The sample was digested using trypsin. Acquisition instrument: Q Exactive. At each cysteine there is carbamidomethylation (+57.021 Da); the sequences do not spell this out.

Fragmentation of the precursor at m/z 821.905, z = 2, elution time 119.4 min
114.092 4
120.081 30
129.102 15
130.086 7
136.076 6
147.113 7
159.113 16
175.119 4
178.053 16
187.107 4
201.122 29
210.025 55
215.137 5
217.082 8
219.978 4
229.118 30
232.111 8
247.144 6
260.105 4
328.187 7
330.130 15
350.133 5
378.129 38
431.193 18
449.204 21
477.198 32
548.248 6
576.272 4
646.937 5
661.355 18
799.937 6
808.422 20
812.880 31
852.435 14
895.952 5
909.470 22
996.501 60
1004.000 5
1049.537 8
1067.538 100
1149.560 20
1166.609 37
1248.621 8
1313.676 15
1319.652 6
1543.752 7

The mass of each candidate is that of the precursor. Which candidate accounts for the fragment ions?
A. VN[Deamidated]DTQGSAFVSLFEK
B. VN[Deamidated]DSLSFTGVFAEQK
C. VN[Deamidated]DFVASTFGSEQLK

The answer is C. Count the b and y ions that match: 4 for A, 4 for B and 11 for C.

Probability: 98%
Peak assignments:
120.081 → immonium F
129.102 → y1-H2O
130.086 → y1-NH3
147.113 → y1
187.107 → a2
217.082 → internal SE
247.144 → internal FV
330.130 → b3
378.129 → internal N[Deamidated]DF
449.204 → a4
477.198 → b4
576.272 → b5
661.355 → y6
808.422 → y7
909.470 → y8
996.501 → y9
1049.537 → y10-H2O
1067.538 → y10
1166.609 → y11
1313.676 → y12